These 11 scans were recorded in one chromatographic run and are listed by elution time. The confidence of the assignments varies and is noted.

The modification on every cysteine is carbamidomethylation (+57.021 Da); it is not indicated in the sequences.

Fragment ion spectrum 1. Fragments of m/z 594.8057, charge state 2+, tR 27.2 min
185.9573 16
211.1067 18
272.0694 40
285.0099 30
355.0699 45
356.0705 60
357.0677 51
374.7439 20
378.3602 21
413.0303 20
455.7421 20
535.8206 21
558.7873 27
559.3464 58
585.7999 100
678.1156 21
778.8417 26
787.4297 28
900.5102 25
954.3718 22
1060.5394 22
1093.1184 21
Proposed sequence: QCLNNPTTLK (90%)
Fragment assignments: [(559.3464, "y5"), (787.4297, "y7"), (900.5102, "y8"), (1060.5394, "y9"), (272.0694, "b2-NH3"), (585.7999, "p-H2O^2")]

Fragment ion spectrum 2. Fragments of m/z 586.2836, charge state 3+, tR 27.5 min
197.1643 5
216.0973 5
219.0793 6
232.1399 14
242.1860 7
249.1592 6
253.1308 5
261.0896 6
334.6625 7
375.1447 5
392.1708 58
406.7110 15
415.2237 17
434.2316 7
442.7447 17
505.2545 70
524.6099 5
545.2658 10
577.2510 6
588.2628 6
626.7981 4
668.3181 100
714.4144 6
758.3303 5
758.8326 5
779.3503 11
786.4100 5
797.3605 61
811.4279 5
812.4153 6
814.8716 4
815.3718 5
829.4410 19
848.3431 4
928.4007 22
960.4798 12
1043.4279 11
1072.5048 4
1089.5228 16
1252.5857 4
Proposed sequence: KIKTNEDMEYLCGR (99%)
Fragment assignments: [(232.1399, "y2"), (392.1708, "y3"), (505.2545, "y4"), (253.1308, "y4^2"), (668.3181, "y5"), (334.6625, "y5^2"), (797.3605, "y6"), (928.4007, "y7"), (1043.4279, "y8"), (758.3303, "y12^2"), (814.8716, "y13^2"), (242.1860, "b2"), (714.4144, "b6"), (829.4410, "b7"), (415.2237, "b7^2"), (960.4798, "b8"), (1089.5228, "b9"), (545.2658, "b9^2"), (1252.5857, "b10"), (626.7981, "b10^2"), (375.1447, "y3-NH3"), (779.3503, "y6-H2O"), (811.4279, "b7-H2O"), (812.4153, "b7-NH3"), (406.7110, "b7-NH3^2"), (1072.5048, "b9-NH3"), (216.0973, "TN internal"), (261.0896, "ME internal"), (758.8326, "y12^2+i"), (815.3718, "y13^2+i")]

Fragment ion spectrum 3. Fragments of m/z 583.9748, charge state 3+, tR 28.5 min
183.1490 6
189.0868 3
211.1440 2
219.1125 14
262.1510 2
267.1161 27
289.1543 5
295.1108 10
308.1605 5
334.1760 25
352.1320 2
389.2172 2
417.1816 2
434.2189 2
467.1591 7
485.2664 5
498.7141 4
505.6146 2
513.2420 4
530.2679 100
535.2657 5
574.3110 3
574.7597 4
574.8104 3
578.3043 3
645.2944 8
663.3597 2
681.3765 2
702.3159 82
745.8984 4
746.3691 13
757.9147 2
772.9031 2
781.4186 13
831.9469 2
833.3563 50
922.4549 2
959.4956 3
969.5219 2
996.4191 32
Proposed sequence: STAEVRLAMQKTMQR (90%)
Fragment assignments: [(434.2189, "y3"), (535.2657, "y4"), (663.3597, "y5"), (922.4549, "y7"), (681.3765, "y11^2"), (745.8984, "y12^2"), (781.4186, "y13^2"), (831.9469, "y14^2"), (189.0868, "b2"), (959.4956, "b9"), (772.9031, "y13-NH3^2"), (578.3043, "p-NH3^3")]
Probably co-isolated: GIYMGDPNGSR, charge 2, m/z 583.77; its peaks: y2 262.1510, b3 334.1760, y5 530.2679, y6 645.2944, y7 702.3159, y8 833.3563, y9 996.4191

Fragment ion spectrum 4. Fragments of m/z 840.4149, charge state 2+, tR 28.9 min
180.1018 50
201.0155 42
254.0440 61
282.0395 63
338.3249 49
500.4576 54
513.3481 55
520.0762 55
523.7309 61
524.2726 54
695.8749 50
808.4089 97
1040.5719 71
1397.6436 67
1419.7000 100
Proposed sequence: IM[Oxidation]TDYGFEGHPLRK (60%)
Fragment assignments: [(513.3481, "y4"), (1040.5719, "y9"), (1419.7000, "y12")]

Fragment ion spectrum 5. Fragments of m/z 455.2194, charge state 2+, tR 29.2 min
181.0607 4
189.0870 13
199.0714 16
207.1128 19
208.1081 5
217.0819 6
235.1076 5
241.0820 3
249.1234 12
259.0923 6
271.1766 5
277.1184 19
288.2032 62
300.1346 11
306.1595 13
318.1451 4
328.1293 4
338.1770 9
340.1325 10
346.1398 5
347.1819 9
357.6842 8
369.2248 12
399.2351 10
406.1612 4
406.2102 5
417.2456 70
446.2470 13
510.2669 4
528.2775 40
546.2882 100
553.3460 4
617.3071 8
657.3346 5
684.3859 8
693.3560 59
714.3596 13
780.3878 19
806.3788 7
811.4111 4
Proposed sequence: ESFEEIR (99%)
Fragment assignments: [(288.2032, "y2"), (417.2456, "y3"), (546.2882, "y4"), (693.3560, "y5"), (347.1819, "y5^2"), (780.3878, "y6"), (217.0819, "b2"), (271.1766, "y2-NH3"), (399.2351, "y3-H2O"), (528.2775, "y4-H2O"), (338.1770, "y5-H2O^2"), (199.0714, "b2-H2O"), (346.1398, "b3-H2O"), (189.0870, "a2"), (207.1128, "SF-CO internal"), (235.1076, "SF internal"), (241.0820, "EE-H2O internal"), (249.1234, "FE-CO internal"), (259.0923, "EE internal"), (277.1184, "FE internal"), (406.1612, "FEE internal")]

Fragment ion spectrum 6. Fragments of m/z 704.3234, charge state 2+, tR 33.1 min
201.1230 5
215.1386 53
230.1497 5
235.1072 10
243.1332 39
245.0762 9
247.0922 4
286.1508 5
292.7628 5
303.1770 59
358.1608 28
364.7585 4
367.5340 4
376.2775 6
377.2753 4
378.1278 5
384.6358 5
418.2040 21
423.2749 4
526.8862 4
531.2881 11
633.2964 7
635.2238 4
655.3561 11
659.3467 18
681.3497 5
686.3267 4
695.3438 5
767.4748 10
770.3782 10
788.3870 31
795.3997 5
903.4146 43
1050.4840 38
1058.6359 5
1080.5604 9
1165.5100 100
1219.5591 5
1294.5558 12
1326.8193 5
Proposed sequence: LEDFDEQIDQR (99%)
Fragment assignments: [(303.1770, "y2"), (418.2040, "y3"), (531.2881, "y4"), (659.3467, "y5"), (788.3870, "y6"), (903.4146, "y7"), (1050.4840, "y8"), (1165.5100, "y9"), (1294.5558, "y10"), (243.1332, "b2"), (358.1608, "b3"), (286.1508, "y2-NH3"), (770.3782, "y6-H2O"), (215.1386, "a2"), (245.0762, "ED internal"), (378.1278, "DFD internal")]

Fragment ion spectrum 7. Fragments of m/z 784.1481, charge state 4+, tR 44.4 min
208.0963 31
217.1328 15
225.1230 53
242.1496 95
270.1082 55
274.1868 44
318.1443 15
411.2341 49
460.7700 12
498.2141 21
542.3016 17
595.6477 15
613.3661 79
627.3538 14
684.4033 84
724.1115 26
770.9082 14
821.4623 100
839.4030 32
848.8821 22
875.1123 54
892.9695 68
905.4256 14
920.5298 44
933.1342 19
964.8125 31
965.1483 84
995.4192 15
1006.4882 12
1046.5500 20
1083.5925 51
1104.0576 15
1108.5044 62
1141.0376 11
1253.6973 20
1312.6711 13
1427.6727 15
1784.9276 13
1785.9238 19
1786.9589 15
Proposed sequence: LQPGDPGYVDHGIPFSAEGLYVHAPIEVR (90%)
Fragment assignments: [(274.1868, "y2"), (613.3661, "y5"), (684.4033, "y6"), (821.4623, "y7"), (411.2341, "y7^2"), (920.5298, "y8"), (460.7700, "y8^2"), (1083.5925, "y9"), (542.3016, "y9^2"), (1253.6973, "y11"), (627.3538, "y11^2"), (770.9082, "y14^2"), (1784.9276, "y16"), (892.9695, "y16^2"), (595.6477, "y16^3"), (1046.5500, "y19^2"), (1104.0576, "y20^2"), (875.1123, "y24^3"), (964.8125, "y27^3"), (242.1496, "b2"), (225.1230, "b2-NH3"), (270.1082, "PGD internal"), (318.1443, "PGY internal"), (965.1483, "y27^3+i"), (1785.9238, "y16+i")]

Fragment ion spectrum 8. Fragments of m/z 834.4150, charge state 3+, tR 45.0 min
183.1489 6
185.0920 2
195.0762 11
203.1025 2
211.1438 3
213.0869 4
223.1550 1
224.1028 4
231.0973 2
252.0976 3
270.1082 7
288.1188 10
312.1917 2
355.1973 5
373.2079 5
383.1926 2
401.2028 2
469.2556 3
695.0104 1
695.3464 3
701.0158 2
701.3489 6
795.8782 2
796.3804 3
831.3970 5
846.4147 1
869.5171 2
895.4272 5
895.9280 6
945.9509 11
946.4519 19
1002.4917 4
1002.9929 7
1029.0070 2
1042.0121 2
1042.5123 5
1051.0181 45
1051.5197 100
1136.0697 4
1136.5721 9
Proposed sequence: ETGLPLTQATTQREEFTEFFR (99%)
Fragment assignments: [(469.2556, "y3"), (846.4147, "y6"), (795.8782, "y12^2"), (831.3970, "y13^2"), (895.4272, "y14^2"), (945.9509, "y15^2"), (1002.4917, "y16^2"), (1051.0181, "y17^2"), (1136.0697, "y19^2"), (231.0973, "b2"), (288.1188, "b3"), (401.2028, "b4"), (1042.0121, "y17-H2O^2"), (1042.5123, "y17-NH3^2"), (213.0869, "b2-H2O"), (270.1082, "b3-H2O"), (383.1926, "b4-H2O"), (203.1025, "a2"), (373.2079, "a4"), (312.1917, "PLT internal"), (796.3804, "y12^2+i"), (895.9280, "y14^2+i"), (946.4519, "y15^2+i"), (1002.9929, "y16^2+i"), (1051.5197, "y17^2+i"), (1136.5721, "y19^2+i")]

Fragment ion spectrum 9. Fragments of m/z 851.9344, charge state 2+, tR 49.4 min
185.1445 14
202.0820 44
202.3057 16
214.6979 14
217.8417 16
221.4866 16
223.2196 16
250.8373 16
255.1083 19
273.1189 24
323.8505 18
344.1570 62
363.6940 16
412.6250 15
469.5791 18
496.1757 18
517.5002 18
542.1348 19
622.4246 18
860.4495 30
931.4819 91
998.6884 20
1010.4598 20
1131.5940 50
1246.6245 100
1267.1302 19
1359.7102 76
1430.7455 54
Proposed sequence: NSAALDSLANELESLR (90%)
Fragment assignments: [(860.4495, "y7"), (931.4819, "y8"), (1131.5940, "y10"), (1246.6245, "y11"), (1359.7102, "y12"), (1430.7455, "y13"), (202.0820, "b2"), (273.1189, "b3"), (344.1570, "b4"), (255.1083, "b3-H2O")]

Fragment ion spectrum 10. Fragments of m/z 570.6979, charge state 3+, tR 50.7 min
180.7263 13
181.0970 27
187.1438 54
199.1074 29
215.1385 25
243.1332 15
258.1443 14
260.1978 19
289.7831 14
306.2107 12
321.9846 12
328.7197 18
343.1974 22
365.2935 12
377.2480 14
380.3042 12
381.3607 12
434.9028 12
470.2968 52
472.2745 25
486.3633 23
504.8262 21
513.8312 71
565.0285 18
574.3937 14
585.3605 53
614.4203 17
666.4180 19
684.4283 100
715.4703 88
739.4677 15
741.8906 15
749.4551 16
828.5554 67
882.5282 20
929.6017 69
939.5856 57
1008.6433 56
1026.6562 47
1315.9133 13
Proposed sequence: TLKELVPTLTQLLIK (99%)
Fragment assignments: [(260.1978, "y2"), (187.1438, "y3^2"), (486.3633, "y4"), (614.4203, "y5"), (715.4703, "y6"), (828.5554, "y7"), (929.6017, "y8"), (1026.6562, "y9"), (513.8312, "y9^2"), (215.1385, "b2"), (472.2745, "b4"), (585.3605, "b5"), (684.4283, "b6"), (882.5282, "b8"), (1008.6433, "y9-H2O"), (504.8262, "y9-H2O^2"), (739.4677, "y13-H2O^2"), (666.4180, "b6-H2O"), (181.0970, "PT-H2O internal"), (199.1074, "PT internal"), (243.1332, "EL internal"), (258.1443, "KE internal"), (343.1974, "LTQ internal"), (470.2968, "KELV internal")]

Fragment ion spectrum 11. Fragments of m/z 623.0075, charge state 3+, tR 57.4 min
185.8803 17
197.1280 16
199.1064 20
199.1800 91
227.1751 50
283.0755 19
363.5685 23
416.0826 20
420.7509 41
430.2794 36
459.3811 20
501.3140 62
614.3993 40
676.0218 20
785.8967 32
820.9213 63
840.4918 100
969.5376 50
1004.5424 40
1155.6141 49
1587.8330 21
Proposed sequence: LLANGDKWEPELAAAIR (90%)
Fragment assignments: [(430.2794, "y4"), (501.3140, "y5"), (614.3993, "y6"), (840.4918, "y8"), (420.7509, "y8^2"), (969.5376, "y9"), (1155.6141, "y10"), (820.9213, "y15^2"), (227.1751, "b2"), (199.1800, "a2")]

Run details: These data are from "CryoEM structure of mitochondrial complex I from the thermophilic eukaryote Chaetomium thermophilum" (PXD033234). Sample source (organism): Thermochaetoides thermophila. Experimental condition: material: purified mitochondrial complex I. Digestion: trypsin. Run on Orbitrap Fusion Lumos, fragmented with HCD.